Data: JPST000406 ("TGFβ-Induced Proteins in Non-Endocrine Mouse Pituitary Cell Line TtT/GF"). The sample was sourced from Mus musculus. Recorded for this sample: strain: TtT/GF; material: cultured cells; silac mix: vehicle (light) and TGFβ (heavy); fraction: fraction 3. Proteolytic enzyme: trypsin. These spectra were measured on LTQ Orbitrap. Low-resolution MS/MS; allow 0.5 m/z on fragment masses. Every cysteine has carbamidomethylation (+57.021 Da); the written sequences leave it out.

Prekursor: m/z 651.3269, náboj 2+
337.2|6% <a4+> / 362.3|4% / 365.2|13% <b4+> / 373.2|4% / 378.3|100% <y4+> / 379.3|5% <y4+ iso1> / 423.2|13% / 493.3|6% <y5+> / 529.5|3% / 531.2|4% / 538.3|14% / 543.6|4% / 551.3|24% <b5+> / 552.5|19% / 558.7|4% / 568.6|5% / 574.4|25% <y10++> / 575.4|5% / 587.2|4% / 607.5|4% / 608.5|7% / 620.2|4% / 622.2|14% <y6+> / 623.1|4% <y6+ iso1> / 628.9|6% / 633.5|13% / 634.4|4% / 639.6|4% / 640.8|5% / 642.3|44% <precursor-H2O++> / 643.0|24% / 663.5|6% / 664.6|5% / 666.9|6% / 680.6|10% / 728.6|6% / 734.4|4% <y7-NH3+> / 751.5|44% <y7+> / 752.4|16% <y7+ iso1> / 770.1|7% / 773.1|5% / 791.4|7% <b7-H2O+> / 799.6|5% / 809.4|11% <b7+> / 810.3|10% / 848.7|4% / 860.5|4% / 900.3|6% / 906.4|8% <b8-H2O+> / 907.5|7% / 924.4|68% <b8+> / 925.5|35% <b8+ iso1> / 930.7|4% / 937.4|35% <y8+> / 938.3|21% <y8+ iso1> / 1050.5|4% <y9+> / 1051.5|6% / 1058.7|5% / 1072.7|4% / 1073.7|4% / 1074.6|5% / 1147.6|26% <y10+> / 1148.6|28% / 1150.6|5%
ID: GPPLWEEDPGAK(+6.02)
P(correct): 0.99
Modified residues: a heavy SILAC label on K12
Chemical formula: C53[13C]6H86N14O19
Monoisotopic mass: 1300.6395 Da
Mass error: -0.2 ppm
Explained intensity: 64%
Cleavages seen: 7 of 11
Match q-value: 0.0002
Source protein: Protein disulfide-isomerase A5 (Pdia5, Q921X9)
Taxon: Mus musculus
Order not fixed by the main ion series: G1-P2, P9-K12